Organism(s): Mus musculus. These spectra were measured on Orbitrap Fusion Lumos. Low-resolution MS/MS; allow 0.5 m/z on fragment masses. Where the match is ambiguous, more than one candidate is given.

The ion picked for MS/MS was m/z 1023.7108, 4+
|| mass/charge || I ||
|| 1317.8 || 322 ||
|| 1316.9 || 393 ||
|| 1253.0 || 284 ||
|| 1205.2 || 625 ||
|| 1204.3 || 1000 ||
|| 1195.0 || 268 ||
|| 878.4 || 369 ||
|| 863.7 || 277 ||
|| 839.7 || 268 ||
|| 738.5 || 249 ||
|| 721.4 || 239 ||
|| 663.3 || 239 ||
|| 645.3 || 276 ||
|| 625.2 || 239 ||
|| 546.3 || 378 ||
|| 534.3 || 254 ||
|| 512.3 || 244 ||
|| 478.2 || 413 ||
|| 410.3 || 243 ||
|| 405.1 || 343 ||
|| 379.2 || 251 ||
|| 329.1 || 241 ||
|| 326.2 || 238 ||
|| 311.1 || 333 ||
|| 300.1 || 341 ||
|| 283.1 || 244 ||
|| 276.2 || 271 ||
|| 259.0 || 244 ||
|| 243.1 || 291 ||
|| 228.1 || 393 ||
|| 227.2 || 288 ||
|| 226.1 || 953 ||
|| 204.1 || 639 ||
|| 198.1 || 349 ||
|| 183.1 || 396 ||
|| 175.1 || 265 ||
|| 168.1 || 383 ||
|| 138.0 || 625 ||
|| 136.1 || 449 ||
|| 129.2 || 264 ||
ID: no confident match
Measured neutral mass: 4090.814 Da